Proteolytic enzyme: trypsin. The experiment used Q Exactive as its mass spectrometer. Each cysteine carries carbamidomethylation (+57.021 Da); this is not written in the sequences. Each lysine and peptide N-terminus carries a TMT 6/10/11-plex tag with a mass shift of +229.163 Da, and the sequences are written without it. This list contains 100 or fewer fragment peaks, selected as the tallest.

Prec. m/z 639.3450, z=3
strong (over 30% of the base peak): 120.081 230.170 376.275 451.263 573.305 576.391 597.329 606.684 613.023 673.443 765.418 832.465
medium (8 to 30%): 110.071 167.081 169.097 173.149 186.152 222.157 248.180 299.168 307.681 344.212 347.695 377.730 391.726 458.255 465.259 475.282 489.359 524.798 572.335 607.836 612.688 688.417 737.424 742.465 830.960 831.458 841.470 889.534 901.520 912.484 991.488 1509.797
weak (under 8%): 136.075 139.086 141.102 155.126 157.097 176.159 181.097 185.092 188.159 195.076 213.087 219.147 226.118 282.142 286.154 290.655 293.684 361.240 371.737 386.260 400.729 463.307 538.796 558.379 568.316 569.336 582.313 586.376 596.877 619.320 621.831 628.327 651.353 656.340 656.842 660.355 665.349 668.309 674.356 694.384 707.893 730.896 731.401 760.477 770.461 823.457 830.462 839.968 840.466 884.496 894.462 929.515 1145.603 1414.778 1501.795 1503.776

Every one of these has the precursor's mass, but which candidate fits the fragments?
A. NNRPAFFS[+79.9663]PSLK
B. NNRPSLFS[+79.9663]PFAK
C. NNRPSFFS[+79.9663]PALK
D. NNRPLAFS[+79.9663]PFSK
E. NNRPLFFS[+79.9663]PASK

A; NNRPAFFS[+79.9663]PSLK. The number of matched b and y ions is 11 for A, 4 for B, 5 for C, 5 for D and 5 for E.

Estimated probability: 0.99
Peak assignments: {"F immonium": 120.081, "int(PA-CO)": 141.102, "int(PS-CO)": 157.097, "int(PS-H2O)": 167.081, "int(PA)": 169.097, "int(PS)": 185.092, "intact tag": 230.170, "b3-NH3 2+": 299.168, "b3 2+": 307.681, "b1": 344.212, "b4-NH3 2+": 347.695, "y5-H3PO4 2+": 371.737, "y1": 376.275, "b5 2+": 391.726, "b2": 458.255, "b6 2+": 465.259, "y2": 489.359, "b7 2+": 538.796, "y3-H2O": 558.379, "b8-H3PO4 2+": 573.305, "y3": 576.391, "b3-NH3": 597.329, "precursor-H3PO4 3+": 606.684, "b9-H3PO4 2+": 621.831, "b10-H3PO4 2+": 665.349, "y4": 673.443, "b4-NH3": 694.384, "y5-H3PO4": 742.465, "b5-NH3": 765.418, "y6-H3PO4": 889.534, "a6": 901.520, "b6-NH3": 912.484, "b6": 929.515, "b8-H3PO4": 1145.603}